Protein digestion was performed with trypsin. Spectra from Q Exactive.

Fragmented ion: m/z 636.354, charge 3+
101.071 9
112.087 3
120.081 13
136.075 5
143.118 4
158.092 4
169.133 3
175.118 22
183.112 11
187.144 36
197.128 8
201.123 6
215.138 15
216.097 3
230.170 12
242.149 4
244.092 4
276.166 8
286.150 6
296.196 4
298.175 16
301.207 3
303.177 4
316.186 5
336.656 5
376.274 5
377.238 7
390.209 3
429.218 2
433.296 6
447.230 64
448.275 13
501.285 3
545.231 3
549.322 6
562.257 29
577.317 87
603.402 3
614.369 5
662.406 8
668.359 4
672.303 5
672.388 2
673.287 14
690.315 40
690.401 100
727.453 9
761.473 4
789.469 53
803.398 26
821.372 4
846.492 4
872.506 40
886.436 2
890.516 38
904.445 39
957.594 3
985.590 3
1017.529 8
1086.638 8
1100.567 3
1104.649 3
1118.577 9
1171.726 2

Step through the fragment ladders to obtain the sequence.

With m/z 636.354 and charge 3+, the precursor has a neutral mass of 1906.040 Da.

y series (read from the C-terminus; start 19.018, water plus a proton):
y1 175.118: +156.100 = R
y2 303.177: +128.059 = Q
y3 390.209: +87.032 = S
y4 447.230: +57.021 = G
y5 562.257: +115.027 = D
y6 690.315: +128.058 = Q
y7 803.398: +113.083 = L/I
y8 904.445: +101.047 = T
y9 1017.529: +113.084 = L/I
y10 1118.577: +101.048 = T
From the final y ion to the full peptide (MH+): 788.47 = a stretch of undetermined residues

b ladder from the N-terminus, baseline proton = 1.007:
b1 377.238: +376.231 = F with the terminal +229.16
b2 448.275: +71.037 = A
b3 577.317: +129.042 = E
b4 690.401: +113.084 = L/I
b5 789.469: +99.068 = V
b6 890.516: +101.047 = T
b8 1104.649: +214.133 = a gap that fits L/I + T (order open)

Spectrum assigned to [TMT6plex]-FAEIVTLTLQDGSQR (calc. 1906.036 Da). The steps do not tell L from I, so the letters chosen there are not shown by the ladders.

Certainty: 99%
Identified fragments:
175.12,y1
303.18,y2
390.21,y3
447.23,y4
562.26,y5
690.32,y6
803.40,y7
904.45,y8
1017.53,y9
1118.58,y10
377.24,b1
448.28,b2
577.32,b3
690.40,b4
789.47,b5
890.52,b6
1104.65,b8
158.09,y1-17
286.15,y2-17
429.22,y4-18
545.23,y5-17
672.30,y6-18
673.29,y6-17
336.66,y6-18^2
886.44,y8-18
1100.57,y10-18
672.39,b4-18
872.51,b6-18
985.59,b7-18
1086.64,b8-18
549.32,a3
662.41,a4
761.47,a5
183.11,int VT-18
187.14,int TL-28
197.13,int TL-18
201.12,int VT
215.14,int TL
216.10,int SQ
242.15,int LQ
244.09,int QD
298.18,int TLT-18
316.19,int TLT
101.07,imm. Q
112.09,imm. R-17
120.08,imm. F
230.17,cleaved tag